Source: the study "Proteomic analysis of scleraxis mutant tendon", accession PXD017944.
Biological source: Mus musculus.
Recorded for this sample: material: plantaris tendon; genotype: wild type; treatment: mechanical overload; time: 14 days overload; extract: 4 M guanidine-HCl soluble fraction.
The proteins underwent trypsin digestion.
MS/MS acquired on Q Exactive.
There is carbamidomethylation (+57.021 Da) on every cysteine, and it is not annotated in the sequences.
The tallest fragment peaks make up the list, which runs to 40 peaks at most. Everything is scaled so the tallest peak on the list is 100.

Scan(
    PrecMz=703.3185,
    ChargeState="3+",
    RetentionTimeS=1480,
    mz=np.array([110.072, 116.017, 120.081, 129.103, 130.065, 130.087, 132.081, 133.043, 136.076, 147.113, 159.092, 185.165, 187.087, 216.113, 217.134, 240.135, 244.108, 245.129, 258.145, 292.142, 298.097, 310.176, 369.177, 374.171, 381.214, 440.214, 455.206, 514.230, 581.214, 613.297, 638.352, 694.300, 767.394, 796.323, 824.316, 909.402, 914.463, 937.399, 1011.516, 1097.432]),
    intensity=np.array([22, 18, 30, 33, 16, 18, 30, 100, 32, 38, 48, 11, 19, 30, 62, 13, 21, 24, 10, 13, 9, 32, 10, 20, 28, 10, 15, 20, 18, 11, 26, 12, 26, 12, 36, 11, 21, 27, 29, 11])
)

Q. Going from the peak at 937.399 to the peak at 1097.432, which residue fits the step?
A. It works out to 160.033, which fits cysteine (C) with carbamidomethylation (residue mass 160.031).

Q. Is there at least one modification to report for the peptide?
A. No.

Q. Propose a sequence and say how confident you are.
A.
1. GWGPHCEICPFEGTVAYK (prob. 99%)

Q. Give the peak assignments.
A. 110.072 = imm. H | 120.081 = imm. F | 129.103 = y1-H2O | 130.087 = y1-NH3 | 133.043 = imm. C(cam) | 136.076 = imm. Y | 147.113 = y1 | 159.092 = imm. W | 216.113 = a2 | 217.134 = int(PF-CO) | 240.135 = int(GTV-H2O) | 244.108 = b2 | 245.129 = int(PF) | 258.145 = int(GTV) | 292.142 = int(GPH) | 298.097 = int(HC) | 310.176 = y2 | 374.171 = int(PFE) | 381.214 = y3 | 638.352 = y6 | 767.394 = y7 | 796.323 = a7 | 824.316 = b7 | 909.402 = a8 | 914.463 = y8 | 937.399 = b8 | 1011.516 = y9 | 1097.432 = b9

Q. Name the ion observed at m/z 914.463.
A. The signal at m/z 914.463 is annotated y8: the last 8 residues (FEGTVAYK), charge 1+.

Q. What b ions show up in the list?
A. b2, b7, b8 and b9.

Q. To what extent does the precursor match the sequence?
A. Calculation gives m/z 703.3170, hence an error of +2.1 ppm.